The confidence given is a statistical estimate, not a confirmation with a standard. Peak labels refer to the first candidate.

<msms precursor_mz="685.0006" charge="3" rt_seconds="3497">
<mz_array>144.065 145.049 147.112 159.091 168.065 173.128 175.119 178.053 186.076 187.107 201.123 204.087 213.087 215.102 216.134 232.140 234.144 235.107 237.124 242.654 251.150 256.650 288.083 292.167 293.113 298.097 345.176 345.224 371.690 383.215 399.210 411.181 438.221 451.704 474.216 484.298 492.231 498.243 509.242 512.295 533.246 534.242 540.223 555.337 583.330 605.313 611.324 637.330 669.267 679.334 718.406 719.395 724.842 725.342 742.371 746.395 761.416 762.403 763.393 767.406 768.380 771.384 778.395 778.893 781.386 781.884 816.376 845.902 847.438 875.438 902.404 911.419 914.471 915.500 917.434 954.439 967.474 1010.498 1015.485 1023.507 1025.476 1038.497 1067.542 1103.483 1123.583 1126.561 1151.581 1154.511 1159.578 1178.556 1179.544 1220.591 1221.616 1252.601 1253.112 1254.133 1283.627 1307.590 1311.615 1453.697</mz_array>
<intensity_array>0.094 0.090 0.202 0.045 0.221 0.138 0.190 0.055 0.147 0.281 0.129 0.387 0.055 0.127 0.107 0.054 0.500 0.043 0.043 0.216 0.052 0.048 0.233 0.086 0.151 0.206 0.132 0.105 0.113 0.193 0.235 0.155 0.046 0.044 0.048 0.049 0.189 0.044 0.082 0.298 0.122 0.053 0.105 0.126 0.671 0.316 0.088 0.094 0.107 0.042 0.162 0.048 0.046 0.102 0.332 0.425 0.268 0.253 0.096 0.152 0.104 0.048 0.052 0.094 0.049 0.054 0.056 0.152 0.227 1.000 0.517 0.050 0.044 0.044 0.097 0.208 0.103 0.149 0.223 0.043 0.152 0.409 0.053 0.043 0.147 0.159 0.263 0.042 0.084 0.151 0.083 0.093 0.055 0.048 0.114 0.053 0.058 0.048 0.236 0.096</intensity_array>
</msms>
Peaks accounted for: y(1) (147.112); y(2)-18 (216.134); y(2) (234.144); int(AY) (235.107); int(HL) (251.150); b(4)^2 (256.650); b(5)^2 (292.167); int(YE) (293.113); int(C(+57.02)H) (298.097); y(3)-18 (345.176); y(6)^2 (371.690); b(3) (399.210); int(LC(+57.02)H) (411.181); b(7)^2 (438.221); y(7)^2 (451.704); y(4)-18 (474.216); a(4) (484.298); y(4) (492.231); b(4) (512.295); int(C(+57.02)HLE) (540.223); a(5) (555.337); b(5) (583.330); y(5) (605.313); b(11)^2 (724.842); y(6)-17 (725.342); y(6) (742.371); b(6) (746.395); b(12)^2 (781.386); b(12)^2 iso1 (781.884); b(13)^2 (845.902); a(7) (847.438); b(7) (875.438); y(7) (902.404); a(8) (1010.498); y(8) (1015.485); b(8) (1038.497); a(9) (1123.583); b(9) (1151.581); y(9) (1178.556); a(10) (1283.627); y(10) (1307.590); b(10) (1311.615)
Assignment: RQNIAYEYLC(+57.02)HLEESK
Reliability: 0.99
PTMs: carbamidomethylation on C10
Molecular formula: C89H137N25O29S
Calculated mass: 2051.9735 Da
Intensity explained: 57%
Backbone bonds with an ion: 13 of 15
Protein match: Ras GTPase-activating-like protein IQGAP1 (DPMN_106592, A0A9D4K591)
Protein's organism: Dreissena polymorpha
Observed mass: 2051.980 Da
Residues the ladder does not order: R1-N3

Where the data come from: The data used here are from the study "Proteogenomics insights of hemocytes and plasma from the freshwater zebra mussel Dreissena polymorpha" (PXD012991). Sample from Dreissena polymorpha. Digested with trypsin. Acquisition instrument: Q Exactive.